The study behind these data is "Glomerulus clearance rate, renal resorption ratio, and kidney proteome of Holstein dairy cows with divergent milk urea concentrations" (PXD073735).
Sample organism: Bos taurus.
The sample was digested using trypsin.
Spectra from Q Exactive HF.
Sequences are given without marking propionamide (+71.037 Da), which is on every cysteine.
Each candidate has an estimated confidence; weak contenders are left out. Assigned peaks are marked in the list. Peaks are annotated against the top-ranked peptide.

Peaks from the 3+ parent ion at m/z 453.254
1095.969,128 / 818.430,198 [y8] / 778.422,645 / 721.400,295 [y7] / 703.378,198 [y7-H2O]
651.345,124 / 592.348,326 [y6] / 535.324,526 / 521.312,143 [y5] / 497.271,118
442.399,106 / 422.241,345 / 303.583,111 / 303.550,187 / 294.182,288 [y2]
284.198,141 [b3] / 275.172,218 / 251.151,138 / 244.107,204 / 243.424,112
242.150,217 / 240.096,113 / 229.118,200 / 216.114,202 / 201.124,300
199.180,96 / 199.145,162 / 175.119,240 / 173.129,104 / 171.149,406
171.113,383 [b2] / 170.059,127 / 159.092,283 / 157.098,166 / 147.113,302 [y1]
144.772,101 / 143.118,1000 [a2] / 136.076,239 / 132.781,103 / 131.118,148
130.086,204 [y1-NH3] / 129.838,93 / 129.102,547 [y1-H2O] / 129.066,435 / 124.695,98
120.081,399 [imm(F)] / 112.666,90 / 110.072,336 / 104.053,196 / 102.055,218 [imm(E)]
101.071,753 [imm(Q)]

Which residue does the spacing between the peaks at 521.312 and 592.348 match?
Between the peaks lies a gap of 71.036, matching alanine (A), for which the residue mass is 71.037.

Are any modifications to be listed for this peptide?
None to report.

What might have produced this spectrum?
GLLQQPEAGGIFK
Certainty: 0.99
Other possibilities: none close
Looks chimeric with: GAGWLFGAK, charge 2, m/z 453.74; its peaks: b2 = 129.066, y3 = 275.172, y4 = 422.241, y5 = 535.324, y7 = 778.422